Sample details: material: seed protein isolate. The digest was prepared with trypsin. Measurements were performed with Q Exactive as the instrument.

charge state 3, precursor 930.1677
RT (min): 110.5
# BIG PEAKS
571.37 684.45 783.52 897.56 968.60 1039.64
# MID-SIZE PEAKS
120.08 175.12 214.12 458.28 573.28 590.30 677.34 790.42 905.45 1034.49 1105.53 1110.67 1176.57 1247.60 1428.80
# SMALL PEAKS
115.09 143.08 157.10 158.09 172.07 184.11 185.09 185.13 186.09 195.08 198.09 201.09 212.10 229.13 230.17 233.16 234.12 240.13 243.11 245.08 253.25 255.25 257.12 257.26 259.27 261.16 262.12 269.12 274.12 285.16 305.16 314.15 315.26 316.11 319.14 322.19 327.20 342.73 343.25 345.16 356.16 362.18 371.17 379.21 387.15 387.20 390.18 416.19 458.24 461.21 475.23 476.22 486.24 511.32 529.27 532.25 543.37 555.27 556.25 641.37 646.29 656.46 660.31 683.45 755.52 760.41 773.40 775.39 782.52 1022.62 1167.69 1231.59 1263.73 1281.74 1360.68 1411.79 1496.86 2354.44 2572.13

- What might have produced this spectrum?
  [+229.1629]-IDILVNAAAGNFLAAAEDLSPNGFR
ID confidence: 99%
Alternative assignments: none found

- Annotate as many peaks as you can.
    115.09 internal AA-CO
  120.08 Imm-F
  143.08 internal AA
  157.10 internal SP-CO
  158.09 y1-NH3
  172.07 internal GN
  175.12 y1
  184.11 internal PN-CO
  185.09 internal SP
  185.13 internal LA
  186.09 internal NA
  201.09 internal AE
  212.10 internal PN
  214.12 internal VN
  230.17 intact tag
  233.16 internal FL-CO
  234.12 internal NF-CO
  243.11 internal AGN
  245.08 internal ED
  257.12 internal NAA
  261.16 internal FL
  262.12 internal NF
  269.12 internal PNG
  285.16 internal VNA
  305.16 y2-NH3
  314.15 internal AAGN
  315.26 a1
  316.11 internal AED
  319.14 internal GNF
  322.19 y2
  327.20 internal LVN
  343.25 b1
  356.16 internal SPNG
  362.18 y3-NH3
  379.21 y3
  387.15 internal AAED
  387.20 y7-NH3²⁺
  390.18 internal AGNF
  416.19 internal PNGF
  458.28 b2
  476.22 y4-NH3
  543.37 a3
  571.37 b3
  573.28 y5-NH3
  590.30 y5
  656.46 a4
  660.31 y6-NH3
  677.34 y6
  684.45 b4
  755.52 a5
  783.52 b5
  790.42 y7
  897.56 b6
  905.45 y8
  968.60 b7
  1022.62 b8-NH3
  1034.49 y9
  1039.64 b8
  1105.53 y10
  1110.67 b9
  1167.69 b10
  1176.57 y11
  1247.60 y12
  1263.73 b11-H2O
  1281.74 b11
  1360.68 y13
  1411.79 b12-NH3
  1428.80 b12

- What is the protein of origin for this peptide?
  2,4-dienoyl-CoA reductase [(3E)-enoyl-CoA-producing] (KIW84_044281, A0A9D5AV80, Pisum sativum), residues 90 to 114.